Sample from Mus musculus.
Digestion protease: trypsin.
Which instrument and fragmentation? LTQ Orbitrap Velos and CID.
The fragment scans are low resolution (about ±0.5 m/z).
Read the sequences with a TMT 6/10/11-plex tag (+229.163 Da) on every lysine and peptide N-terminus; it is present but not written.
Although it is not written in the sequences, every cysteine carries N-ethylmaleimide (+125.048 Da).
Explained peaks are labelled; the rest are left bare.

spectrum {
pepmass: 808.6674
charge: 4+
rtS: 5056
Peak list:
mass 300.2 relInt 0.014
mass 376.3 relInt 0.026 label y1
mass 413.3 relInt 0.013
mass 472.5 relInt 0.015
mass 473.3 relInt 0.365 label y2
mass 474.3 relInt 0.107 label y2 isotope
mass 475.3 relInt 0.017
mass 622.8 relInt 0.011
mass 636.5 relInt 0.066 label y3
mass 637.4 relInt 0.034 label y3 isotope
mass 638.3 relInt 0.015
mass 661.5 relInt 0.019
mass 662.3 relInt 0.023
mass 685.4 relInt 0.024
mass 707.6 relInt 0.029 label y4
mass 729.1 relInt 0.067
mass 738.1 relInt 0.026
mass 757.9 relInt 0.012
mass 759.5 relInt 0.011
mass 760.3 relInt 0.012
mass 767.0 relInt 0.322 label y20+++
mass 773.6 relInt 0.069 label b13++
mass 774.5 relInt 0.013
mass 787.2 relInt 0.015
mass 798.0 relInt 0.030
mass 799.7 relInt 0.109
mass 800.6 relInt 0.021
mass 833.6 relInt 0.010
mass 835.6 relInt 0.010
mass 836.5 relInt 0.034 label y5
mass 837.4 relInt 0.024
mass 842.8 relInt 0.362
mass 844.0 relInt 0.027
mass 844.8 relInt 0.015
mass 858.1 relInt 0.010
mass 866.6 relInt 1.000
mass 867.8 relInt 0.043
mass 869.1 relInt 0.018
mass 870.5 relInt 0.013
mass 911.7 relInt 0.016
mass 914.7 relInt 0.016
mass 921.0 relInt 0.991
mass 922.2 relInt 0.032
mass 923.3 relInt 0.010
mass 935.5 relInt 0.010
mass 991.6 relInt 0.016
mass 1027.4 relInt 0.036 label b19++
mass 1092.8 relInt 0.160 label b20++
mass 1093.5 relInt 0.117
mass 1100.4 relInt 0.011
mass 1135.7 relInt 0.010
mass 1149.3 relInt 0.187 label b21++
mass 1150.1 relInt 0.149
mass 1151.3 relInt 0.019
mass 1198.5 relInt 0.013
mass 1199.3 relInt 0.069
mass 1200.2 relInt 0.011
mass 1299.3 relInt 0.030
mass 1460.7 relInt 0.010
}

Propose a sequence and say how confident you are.
DGGQYALVAACAAGGQGHAMIVEAYPK 99%

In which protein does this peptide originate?
Trifunctional enzyme subunit beta, mitochondrial (Hadhb, Q99JY0), residues 449 to 475.

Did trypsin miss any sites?
Zero.